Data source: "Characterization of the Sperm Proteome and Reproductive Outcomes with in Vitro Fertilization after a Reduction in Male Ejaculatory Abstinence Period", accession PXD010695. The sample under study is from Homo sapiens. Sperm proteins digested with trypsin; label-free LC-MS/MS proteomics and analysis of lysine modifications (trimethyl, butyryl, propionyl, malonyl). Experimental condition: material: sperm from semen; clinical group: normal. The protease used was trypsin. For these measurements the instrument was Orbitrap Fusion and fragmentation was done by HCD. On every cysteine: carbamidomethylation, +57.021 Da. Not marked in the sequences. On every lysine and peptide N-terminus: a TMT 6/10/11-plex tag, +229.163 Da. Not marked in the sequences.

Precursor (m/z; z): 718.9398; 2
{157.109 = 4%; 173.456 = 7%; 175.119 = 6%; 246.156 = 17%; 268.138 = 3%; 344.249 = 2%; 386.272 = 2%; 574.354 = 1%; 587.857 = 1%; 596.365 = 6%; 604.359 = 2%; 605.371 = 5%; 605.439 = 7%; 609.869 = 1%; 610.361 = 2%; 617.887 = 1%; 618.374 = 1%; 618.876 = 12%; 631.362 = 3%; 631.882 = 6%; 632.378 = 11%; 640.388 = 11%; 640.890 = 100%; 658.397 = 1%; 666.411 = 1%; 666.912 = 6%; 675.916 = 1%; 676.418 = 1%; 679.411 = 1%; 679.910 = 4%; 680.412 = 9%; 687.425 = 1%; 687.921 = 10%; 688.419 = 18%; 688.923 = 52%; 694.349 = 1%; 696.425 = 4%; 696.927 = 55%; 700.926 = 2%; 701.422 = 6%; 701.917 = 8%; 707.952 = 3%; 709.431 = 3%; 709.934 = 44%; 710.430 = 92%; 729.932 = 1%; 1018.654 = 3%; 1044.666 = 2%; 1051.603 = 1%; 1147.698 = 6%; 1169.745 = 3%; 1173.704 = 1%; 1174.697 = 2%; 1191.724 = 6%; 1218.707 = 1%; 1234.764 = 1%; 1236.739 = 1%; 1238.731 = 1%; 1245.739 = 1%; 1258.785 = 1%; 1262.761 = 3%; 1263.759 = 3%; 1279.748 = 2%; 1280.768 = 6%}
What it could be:
#1 RKPVTEAR and a sodium ion in place of a proton (+21.982 Da), position not fixed by the fragments - 0.40
Neutral mass: 1435.865 Da
Matched peaks:
157.109	y1-H2O
175.119	y1
246.156	y2
386.272	b1
587.857	b6-NH3++
596.365	b6++
631.882	b7++
694.349	y6
709.934	prec-H2O++
710.430	prec-NH3++
1051.603	y7
1173.704	b6-H2O
1174.697	b6-NH3
1191.724	b6
1234.764	a7
1245.739	b7-NH3
1262.761	b7
1263.759	b7 isotope